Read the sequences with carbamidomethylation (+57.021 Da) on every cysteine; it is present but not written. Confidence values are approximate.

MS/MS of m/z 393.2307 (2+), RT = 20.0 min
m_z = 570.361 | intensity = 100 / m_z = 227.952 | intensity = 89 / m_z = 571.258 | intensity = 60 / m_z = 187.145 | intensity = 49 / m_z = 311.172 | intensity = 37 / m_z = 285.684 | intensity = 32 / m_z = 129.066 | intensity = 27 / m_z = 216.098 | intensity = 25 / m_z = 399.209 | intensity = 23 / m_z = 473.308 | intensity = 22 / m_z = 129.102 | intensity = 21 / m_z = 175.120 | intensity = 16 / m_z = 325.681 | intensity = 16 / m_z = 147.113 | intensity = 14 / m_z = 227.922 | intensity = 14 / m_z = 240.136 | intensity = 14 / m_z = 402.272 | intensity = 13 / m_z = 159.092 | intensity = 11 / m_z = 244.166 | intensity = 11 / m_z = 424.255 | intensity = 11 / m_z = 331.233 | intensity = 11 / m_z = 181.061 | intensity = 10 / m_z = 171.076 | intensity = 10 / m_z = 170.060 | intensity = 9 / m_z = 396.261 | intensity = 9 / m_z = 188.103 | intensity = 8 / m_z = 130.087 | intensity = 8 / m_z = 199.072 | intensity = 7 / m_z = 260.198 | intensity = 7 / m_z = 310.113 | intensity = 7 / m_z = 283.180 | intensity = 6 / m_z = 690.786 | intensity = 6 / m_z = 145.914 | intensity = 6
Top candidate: TNPAAALK [99%]
PTMs: none | Molecular formula: C34H60N10O11 | Calculated monoisotopic mass: 784.4443 Da | Matched intensity: 46% | Cleavages seen: 6 of 7 | Organism: Mus musculus
Peak identities:
129.102,y(1)-H2O
130.087,y(1)-NH3
147.113,y(1)
188.103,a(2)
199.072,b(2)-NH3
216.098,b(2)
240.136,int PAA
260.198,y(2)
285.684,y(6)²⁺
311.172,int PAAA
331.233,y(3)
402.272,y(4)
424.255,int PAAAL
473.308,y(5)
570.361,y(6)

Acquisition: Species listed for the study: Mus musculus and Heterocephalus glaber. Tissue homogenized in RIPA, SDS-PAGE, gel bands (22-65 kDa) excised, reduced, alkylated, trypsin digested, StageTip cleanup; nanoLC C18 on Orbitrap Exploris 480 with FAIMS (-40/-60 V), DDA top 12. Digestion enzyme: trypsin. Fragmentation: HCD; instrument: Orbitrap Exploris 480.